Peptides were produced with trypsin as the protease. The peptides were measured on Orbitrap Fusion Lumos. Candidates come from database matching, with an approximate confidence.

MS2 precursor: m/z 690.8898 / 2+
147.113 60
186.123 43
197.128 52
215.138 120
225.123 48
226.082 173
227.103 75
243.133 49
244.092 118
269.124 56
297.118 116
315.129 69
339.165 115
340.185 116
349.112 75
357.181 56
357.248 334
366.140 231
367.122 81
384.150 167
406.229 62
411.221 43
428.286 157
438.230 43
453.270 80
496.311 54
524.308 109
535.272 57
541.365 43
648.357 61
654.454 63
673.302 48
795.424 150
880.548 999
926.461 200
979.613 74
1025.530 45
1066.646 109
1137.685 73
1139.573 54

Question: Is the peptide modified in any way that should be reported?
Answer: No, nothing to report.

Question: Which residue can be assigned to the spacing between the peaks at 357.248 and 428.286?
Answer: gap=71.038; residue=alanine (A); residue mass=71.037

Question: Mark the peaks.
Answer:
147.113	y1
197.128	internal-VP
215.138	internal-EL-CO
225.123	internal-EL-H2O
226.082	b2-H2O
227.103	internal-PE
243.133	internal-EL
244.092	b2
297.118	b3-H2O
315.129	b3
340.185	internal-PEL
357.248	y3
384.150	b4-H2O
428.286	y4
453.270	internal-PELL
524.308	internal-PELLA
541.365	y5
654.454	y6
880.548	y8
979.613	y9
1066.646	y10
1137.685	y11

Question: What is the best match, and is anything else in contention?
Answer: ENASVPELLAPIK [very strong, 99%]

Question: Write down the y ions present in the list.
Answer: y1, y3, y4, y5, y6, y8, y9, y10 and y11.